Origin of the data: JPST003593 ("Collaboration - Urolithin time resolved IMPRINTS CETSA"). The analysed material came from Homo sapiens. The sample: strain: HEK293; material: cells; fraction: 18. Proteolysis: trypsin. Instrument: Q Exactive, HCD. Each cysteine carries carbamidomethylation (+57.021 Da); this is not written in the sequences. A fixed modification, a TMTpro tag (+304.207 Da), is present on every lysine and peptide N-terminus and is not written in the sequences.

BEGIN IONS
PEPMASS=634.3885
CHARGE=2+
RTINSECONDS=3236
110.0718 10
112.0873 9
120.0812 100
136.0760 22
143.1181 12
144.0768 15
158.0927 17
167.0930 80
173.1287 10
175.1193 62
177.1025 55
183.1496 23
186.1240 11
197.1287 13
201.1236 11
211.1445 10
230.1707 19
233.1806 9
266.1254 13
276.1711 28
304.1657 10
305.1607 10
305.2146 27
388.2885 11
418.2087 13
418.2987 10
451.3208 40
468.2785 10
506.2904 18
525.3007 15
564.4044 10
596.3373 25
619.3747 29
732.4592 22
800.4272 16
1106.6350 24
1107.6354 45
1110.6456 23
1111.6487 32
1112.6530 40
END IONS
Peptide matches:
  NSIILTFR [98%]
PTMs: only the fixed ones | Theoretical neutral mass: 1266.7621 Da | Error: +0.3 ppm | Explained intensity: 31% | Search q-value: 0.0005 | Organism: Homo sapiens | Neutral mass: 1266.762 Da | Order not fixed by the main ion series: N1-S2, L5-F7
Peak annotations: 175.1193 y1+, 506.2904 b2+, 619.3747 b3+, 732.4592 b4+, 158.0927 y1-NH3+, 305.1607 y2-NH3+, 112.0873 imm. R-NH3, 120.0812 imm. F, 305.2146 cleaved tag